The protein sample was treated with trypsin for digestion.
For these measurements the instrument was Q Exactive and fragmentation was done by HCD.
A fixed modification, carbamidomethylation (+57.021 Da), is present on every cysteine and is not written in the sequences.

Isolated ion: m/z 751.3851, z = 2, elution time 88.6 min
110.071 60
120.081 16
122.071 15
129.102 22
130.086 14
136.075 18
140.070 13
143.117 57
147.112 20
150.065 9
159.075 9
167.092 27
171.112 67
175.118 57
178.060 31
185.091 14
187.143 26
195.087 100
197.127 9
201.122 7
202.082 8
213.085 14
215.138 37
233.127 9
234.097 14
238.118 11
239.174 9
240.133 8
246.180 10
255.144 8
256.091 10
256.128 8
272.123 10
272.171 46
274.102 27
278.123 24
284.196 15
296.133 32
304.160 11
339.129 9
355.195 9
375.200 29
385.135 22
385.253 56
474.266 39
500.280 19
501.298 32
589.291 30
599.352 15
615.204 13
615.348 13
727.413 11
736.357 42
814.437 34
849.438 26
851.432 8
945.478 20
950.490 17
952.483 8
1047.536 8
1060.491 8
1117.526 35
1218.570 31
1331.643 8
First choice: AVITGDMSQVDLPR (confidence 99%)
Monoisotopic mass: 1500.7606 Da
Backbone bonds with an ion: 11 of 13
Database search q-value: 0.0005
Neutral mass: 1500.756 Da
Order taken from the database: A1-V2, T4-G5
Labelled peaks: 175.118 y1, 272.171 y2, 385.253 y3, 500.280 y4, 599.352 y5, 727.413 y6, 814.437 y7, 945.478 y8, 1060.491 y9, 1218.570 y11, 1331.643 y12, 171.112 b2, 284.196 b3, 1117.526 b11, 255.144 y2-NH3, 143.117 a2, 256.091 internal TGD-H2O, 274.102 internal TGD